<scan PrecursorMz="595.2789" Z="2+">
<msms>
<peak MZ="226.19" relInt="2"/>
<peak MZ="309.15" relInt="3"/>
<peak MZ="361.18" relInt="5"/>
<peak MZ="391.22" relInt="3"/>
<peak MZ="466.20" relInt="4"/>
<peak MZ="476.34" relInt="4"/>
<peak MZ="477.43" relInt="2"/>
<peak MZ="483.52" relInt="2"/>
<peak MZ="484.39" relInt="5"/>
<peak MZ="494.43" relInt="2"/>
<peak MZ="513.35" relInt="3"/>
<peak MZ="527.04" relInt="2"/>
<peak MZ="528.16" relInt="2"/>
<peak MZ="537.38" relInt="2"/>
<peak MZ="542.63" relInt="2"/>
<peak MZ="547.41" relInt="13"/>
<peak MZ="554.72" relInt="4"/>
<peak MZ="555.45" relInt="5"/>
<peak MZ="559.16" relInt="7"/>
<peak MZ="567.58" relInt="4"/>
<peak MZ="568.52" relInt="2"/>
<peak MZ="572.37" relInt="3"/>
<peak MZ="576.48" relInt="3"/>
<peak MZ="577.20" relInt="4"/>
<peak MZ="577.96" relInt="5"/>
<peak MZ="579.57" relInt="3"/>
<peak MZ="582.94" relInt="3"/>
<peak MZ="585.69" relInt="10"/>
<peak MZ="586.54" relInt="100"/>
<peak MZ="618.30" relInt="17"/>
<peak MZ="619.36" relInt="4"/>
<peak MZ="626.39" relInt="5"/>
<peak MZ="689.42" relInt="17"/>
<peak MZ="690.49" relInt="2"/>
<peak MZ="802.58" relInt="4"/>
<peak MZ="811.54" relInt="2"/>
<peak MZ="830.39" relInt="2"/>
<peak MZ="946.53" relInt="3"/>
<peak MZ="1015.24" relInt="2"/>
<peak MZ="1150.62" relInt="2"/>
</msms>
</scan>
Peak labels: 361.18 y3, 476.34 y4, 547.41 y5, 618.30 y6, 689.42 y7, 802.58 y8, 946.53 y10, 572.37 b6, 226.19 b2-H2O, 484.39 b5-NH3, 555.45 b6-NH3, 626.39 b7-NH3, 811.54 b9-H2O, 586.54 p-H2O²⁺, 619.36 y6+i, 690.49 y7+i
Assignment: QDGSLAAADGER [99%]
Chemical formula: C46H76N16O21 | Calculated mass: 1188.5371 Da | Order not shown by the fragments: Q1-D2, G3-S4, G10-R12

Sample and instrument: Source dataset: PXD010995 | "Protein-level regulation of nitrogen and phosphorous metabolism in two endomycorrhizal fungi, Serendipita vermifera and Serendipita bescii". The sample is from Serendipita vermifera MAFF 305830. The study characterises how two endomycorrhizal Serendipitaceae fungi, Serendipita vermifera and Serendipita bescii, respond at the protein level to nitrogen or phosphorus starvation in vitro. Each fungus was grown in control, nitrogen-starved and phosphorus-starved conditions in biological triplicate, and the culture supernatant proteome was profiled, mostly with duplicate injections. Sample details: method: 2D LC-MS/MS, LTQ Orbitrap. Digestion enzyme: trypsin. Fragment masses are of low resolution, good to about 0.5 m/z.